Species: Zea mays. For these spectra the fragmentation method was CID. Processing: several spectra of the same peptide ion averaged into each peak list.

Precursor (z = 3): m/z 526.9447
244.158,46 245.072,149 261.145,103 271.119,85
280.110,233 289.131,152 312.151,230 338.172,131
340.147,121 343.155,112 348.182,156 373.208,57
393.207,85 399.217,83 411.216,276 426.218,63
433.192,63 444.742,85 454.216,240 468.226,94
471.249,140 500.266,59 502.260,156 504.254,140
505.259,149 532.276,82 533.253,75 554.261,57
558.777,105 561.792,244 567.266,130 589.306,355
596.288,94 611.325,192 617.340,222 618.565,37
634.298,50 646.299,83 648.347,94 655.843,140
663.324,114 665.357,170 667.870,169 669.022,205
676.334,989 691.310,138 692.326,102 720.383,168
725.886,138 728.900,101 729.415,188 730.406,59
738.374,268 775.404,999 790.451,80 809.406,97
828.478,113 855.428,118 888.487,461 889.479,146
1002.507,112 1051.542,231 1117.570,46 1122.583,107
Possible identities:
- EDLVAYLVSGC[Carbamidomethyl]KPK	firm, 99%
Mods: carbamidomethylation on C11; Formula: C70H115N17O22S; Backbone bonds with an ion: 10 of 13; Residues whose order the peaks leave open: E1-D2, C11-K12, P13-K14
Assigned peaks: 244.158: y2; 532.276: y4; 589.306: y5; 676.334: y6; 775.404: y7; 888.487: y8; 444.742: y8^2; 1051.542: y9; 1122.583: y10; 561.792: y10^2; 611.325: y11^2; 667.870: y12^2; 245.072: b2; 691.310: b6; 340.147: b3-H2O; 663.324: a6; 289.131: int(C[Carbamidomethyl]K); 348.182: int(AYL); 399.217: int(DLVA); 889.479: y8 isotope